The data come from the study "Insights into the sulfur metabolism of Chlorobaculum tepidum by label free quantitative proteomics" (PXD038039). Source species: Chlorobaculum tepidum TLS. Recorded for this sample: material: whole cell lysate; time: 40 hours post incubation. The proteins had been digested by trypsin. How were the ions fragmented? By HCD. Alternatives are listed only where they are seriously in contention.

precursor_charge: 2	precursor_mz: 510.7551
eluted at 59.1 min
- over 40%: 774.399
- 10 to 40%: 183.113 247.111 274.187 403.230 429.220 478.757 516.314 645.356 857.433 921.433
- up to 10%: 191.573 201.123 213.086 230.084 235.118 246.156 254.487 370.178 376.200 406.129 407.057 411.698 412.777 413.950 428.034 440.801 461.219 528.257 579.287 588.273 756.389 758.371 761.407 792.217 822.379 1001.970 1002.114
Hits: {"VM[Oxidation]EEIEVR": 0.99}
Chemical formula: C42H73N11O16S | Theoretical neutral mass: 1019.4957 Da | Matched intensity: 67% | Source protein: Schlafen AlbA-2 domain-containing protein (CT0676, Q8KEL2) | Organism: Chlorobaculum tepidum | Measured neutral mass: 1019.496 Da
Interpreted peaks:
  183.113 b2-CH4SO
  247.111 b2
  274.187 y2
  403.230 y3
  406.129 internal M[Oxidation]EE
  429.220 y7-CH4SO 2+
  461.219 y7 2+
  478.757 precursor-CH4SO 2+
  516.314 y4
  645.356 y5
  756.389 y6-H2O
  774.399 y6
  857.433 y7-CH4SO
  921.433 y7